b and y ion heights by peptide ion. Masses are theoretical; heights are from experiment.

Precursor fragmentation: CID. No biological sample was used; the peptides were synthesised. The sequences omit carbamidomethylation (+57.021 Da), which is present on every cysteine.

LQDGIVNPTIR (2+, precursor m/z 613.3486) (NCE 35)
m=175.119 i=8 <y1>
m=242.150 i=168 <b2>
m=288.203 i=16 <y2>
m=300.677 i=1 <y5^2+>
m=350.211 i=4 <y6^2+>
m=357.177 i=116 <b3>
m=389.251 i=13 <y3>
m=406.753 i=1 <y7^2+>
m=414.198 i=45 <b4>
m=435.264 i=4 <y8^2+>
m=486.303 i=369 <y4>
m=492.777 i=23 <y9^2+>
m=527.282 i=246 <b5>
m=556.807 i=81 <y10^2+>
m=600.346 i=512 <y5>
m=626.351 i=84 <b6>
m=699.415 i=1000 <y6>
m=740.394 i=132 <b7>
m=812.499 i=75 <y7>
m=837.446 i=7 <b8>
m=869.520 i=233 <y8>
m=938.494 i=10 <b9>
m=984.547 i=823 <y9>
m=1051.578 i=42 <b10>
m=1112.606 i=3 <y10>

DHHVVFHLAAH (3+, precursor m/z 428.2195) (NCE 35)
m=156.077 i=69 <y1>
m=195.580 i=1 <b3^2+>
m=227.114 i=15 <y2>
m=245.114 i=1 <b4^2+>
m=253.093 i=208 <b2>
m=274.651 i=93 <y5^2+>
m=294.648 i=14 <b5^2+>
m=298.151 i=49 <y3>
m=348.185 i=106 <y6^2+>
m=368.182 i=17 <b6^2+>
m=390.152 i=1000 <b3>
m=397.719 i=42 <y7^2+>
m=411.235 i=229 <y4>
m=436.712 i=38 <b7^2+>
m=447.253 i=109 <y8^2+>
m=489.220 i=23 <b4>
m=493.254 i=45 <b8^2+>
m=515.783 i=401 <y9^2+>
m=528.772 i=39 <b9^2+>
m=548.294 i=46 <y5>
m=564.291 i=95 <b10^2+>
m=584.312 i=4 <y10^2+>
m=588.289 i=39 <b5>
m=695.362 i=31 <y6>
m=735.357 i=28 <b6>
m=794.431 i=29 <y7>
m=872.416 i=2 <b7>
m=893.499 i=7 <y8>

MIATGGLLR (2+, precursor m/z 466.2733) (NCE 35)
m=175.119 i=13 <y1>
m=245.132 i=291 <b2>
m=258.169 i=2 <y5^2+>
m=288.203 i=24 <y2>
m=308.692 i=2 <y6^2+>
m=316.169 i=84 <b3>
m=344.211 i=16 <y7^2+>
m=400.753 i=22 <y8^2+>
m=401.287 i=22 <y3>
m=417.217 i=75 <b4>
m=458.309 i=63 <y4>
m=474.238 i=8 <b5>
m=515.330 i=154 <y5>
m=531.260 i=6 <b6>
m=616.378 i=202 <y6>
m=644.344 i=13 <b7>
m=687.415 i=1000 <y7>
m=757.428 i=13 <b8>
m=800.499 i=60 <y8>

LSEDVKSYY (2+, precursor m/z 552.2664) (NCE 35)
m=182.081 i=358 <y1>
m=201.123 i=286 <b2>
m=280.639 i=1 <y4^2+>
m=330.166 i=29 <b3>
m=330.174 i=29 <y5^2+>
m=345.145 i=91 <y2>
m=380.198 i=5 <b7^2+>
m=432.177 i=65 <y3>
m=445.193 i=175 <b4>
m=452.208 i=130 <y7^2+>
m=461.729 i=88 <b8^2+>
m=495.724 i=99 <y8^2+>
m=544.261 i=195 <b5>
m=560.271 i=307 <y4>
m=659.340 i=279 <y5>
m=672.356 i=54 <b6>
m=759.388 i=92 <b7>
m=774.367 i=445 <y6>
m=903.409 i=1000 <y7>
m=922.452 i=865 <b8>
m=990.441 i=288 <y8>

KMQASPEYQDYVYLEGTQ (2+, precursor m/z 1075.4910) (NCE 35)
m=305.146 i=12 <y3>
m=388.201 i=14 <b3>
m=434.188 i=94 <y4>
m=459.238 i=59 <b4>
m=532.247 i=7 <b9^2+>
m=546.270 i=221 <b5>
m=547.272 i=189 <y5>
m=589.761 i=7 <b10^2+>
m=643.323 i=7 <b6>
m=671.293 i=9 <b11^2+>
m=710.336 i=361 <y6>
m=720.827 i=20 <b12^2+>
m=772.366 i=90 <b7>
m=802.359 i=36 <b13^2+>
m=809.404 i=109 <y7>
m=858.901 i=63 <b14^2+>
m=923.422 i=308 <b15^2+>
m=935.429 i=215 <b8>
m=951.933 i=100 <b16^2+>
m=972.467 i=86 <y8>
m=1002.456 i=667 <b17^2+>
m=1063.488 i=107 <b9>
m=1087.494 i=10 <y9>
m=1178.515 i=184 <b10>
m=1215.553 i=103 <y10>
m=1341.578 i=234 <b11>
m=1378.616 i=71 <y11>
m=1440.646 i=1000 <b12>
m=1507.659 i=3 <y12>
m=1603.710 i=406 <b13>
m=1604.712 i=414 <y13>
m=1691.744 i=58 <y14>
m=1716.794 i=432 <b14>
m=1762.781 i=23 <y15>
m=1845.836 i=329 <b15>
m=1890.839 i=49 <y16>
m=1902.858 i=64 <b16>

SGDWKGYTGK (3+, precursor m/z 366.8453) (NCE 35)
m=145.061 i=118 <b2>
m=147.113 i=13 <y1>
m=153.095 i=4 <y3^2+>
m=204.134 i=10 <y2>
m=260.088 i=199 <b3>
m=263.137 i=12 <y5^2+>
m=287.635 i=40 <b5^2+>
m=305.182 i=58 <y3>
m=316.145 i=7 <b6^2+>
m=327.184 i=35 <y6^2+>
m=397.677 i=21 <b7^2+>
m=420.224 i=898 <y7^2+>
m=446.167 i=35 <b4>
m=448.201 i=5 <b8^2+>
m=468.245 i=36 <y4>
m=476.712 i=28 <b9^2+>
m=477.738 i=1000 <y8^2+>
m=506.248 i=492 <y9^2+>
m=525.267 i=89 <y5>
m=574.262 i=10 <b5>
m=631.283 i=7 <b6>
m=653.362 i=14 <y6>
m=794.347 i=2 <b7>
m=839.441 i=1 <y7>

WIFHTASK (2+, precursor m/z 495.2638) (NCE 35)
m=147.113 i=8 <y1>
m=234.145 i=20 <y2>
m=272.148 i=480 <y5^2+>
m=300.171 i=171 <b2>
m=305.182 i=13 <y3>
m=345.682 i=33 <y6^2+>
m=402.224 i=22 <y7^2+>
m=406.230 i=58 <y4>
m=422.211 i=1 <b7^2+>
m=447.239 i=28 <b3>
m=543.289 i=100 <y5>
m=584.298 i=25 <b4>
m=685.346 i=14 <b5>
m=690.357 i=1000 <y6>
m=756.383 i=24 <b6>
m=803.441 i=68 <y7>
m=843.415 i=36 <b7>

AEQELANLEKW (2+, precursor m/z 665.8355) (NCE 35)
m=201.087 i=44 <b2>
m=205.097 i=278 <y1>
m=329.146 i=96 <b3>
m=333.192 i=583 <y2>
m=345.184 i=1 <y5^2+>
m=437.245 i=10 <y7^2+>
m=458.188 i=159 <b4>
m=462.235 i=325 <y3>
m=563.791 i=106 <b10^2+>
m=565.796 i=512 <y9^2+>
m=571.272 i=400 <b5>
m=575.319 i=256 <y4>
m=630.317 i=29 <y10^2+>
m=642.309 i=600 <b6>
m=689.362 i=560 <y5>
m=756.352 i=140 <b7>
m=760.399 i=658 <y6>
m=869.436 i=358 <b8>
m=873.483 i=293 <y7>
m=998.479 i=777 <b9>
m=1002.525 i=221 <y8>
m=1126.574 i=1000 <b10>
m=1130.584 i=133 <y9>

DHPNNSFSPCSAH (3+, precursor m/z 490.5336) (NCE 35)
m=156.077 i=192 <y1>
m=227.114 i=15 <y2>
m=237.592 i=12 <y4^2+>
m=253.093 i=145 <b2>
m=286.118 i=659 <y5^2+>
m=289.620 i=19 <b5^2+>
m=314.146 i=37 <y3>
m=329.634 i=523 <y6^2+>
m=350.146 i=13 <b3>
m=403.169 i=125 <y7^2+>
m=446.685 i=157 <y8^2+>
m=464.189 i=165 <b4>
m=474.177 i=145 <y4>
m=498.712 i=20 <b9^2+>
m=503.706 i=26 <y9^2+>
m=560.727 i=59 <y10^2+>
m=571.229 i=1000 <y5>
m=578.232 i=144 <b5>
m=609.254 i=38 <y11^2+>
m=622.243 i=43 <b11^2+>
m=657.762 i=47 <b12^2+>
m=658.261 i=813 <y6>
m=665.264 i=262 <b6>
m=805.330 i=181 <y7>
m=812.332 i=216 <b7>
m=892.362 i=3 <y8>
m=899.364 i=182 <b8>
m=996.417 i=1 <b9>
m=1006.405 i=1 <y9>
m=1120.448 i=1 <y10>
m=1156.448 i=1 <b10>